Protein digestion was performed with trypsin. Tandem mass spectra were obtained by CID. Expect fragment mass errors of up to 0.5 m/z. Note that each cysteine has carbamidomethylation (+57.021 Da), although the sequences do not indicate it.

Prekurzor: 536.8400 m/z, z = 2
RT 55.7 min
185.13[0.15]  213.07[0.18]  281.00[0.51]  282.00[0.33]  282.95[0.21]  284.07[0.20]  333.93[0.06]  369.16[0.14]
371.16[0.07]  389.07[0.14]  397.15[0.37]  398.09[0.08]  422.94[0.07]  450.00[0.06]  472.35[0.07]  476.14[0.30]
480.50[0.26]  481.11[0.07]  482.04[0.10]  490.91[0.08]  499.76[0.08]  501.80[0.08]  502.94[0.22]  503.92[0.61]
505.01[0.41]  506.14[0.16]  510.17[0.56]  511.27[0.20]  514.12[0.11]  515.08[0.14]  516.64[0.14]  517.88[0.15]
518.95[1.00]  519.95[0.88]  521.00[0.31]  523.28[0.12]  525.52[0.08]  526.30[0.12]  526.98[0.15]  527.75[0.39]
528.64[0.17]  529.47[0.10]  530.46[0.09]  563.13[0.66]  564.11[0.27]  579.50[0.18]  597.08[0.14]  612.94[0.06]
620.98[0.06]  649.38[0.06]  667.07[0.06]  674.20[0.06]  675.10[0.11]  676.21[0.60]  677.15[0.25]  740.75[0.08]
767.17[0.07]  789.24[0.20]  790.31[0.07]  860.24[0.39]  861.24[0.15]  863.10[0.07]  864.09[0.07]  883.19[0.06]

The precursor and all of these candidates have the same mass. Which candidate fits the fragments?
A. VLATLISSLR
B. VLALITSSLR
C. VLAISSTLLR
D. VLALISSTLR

(D)
The b and y ions that match come to 4 for A, 9 for B, 6 for C and 12 for D.

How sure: near certain, 99%
Peak identities: 389.07 = y3 | 476.14 = y4 | 563.13 = y5 | 676.21 = y6 | 789.24 = y7 | 860.24 = y8 | 213.07 = b2 | 284.07 = b3 | 397.15 = b4 | 510.17 = b5 | 597.08 = b6 | 371.16 = y3-H2O | 767.17 = b8-H2O | 185.13 = a2 | 369.16 = a4 | 527.75 = parent-H2O 2+ | 398.09 = b4 iso1 | 511.27 = b5 iso1 | 564.11 = y5 iso1 | 677.15 = y6 iso1 | 790.31 = y7 iso1 | 861.24 = y8 iso1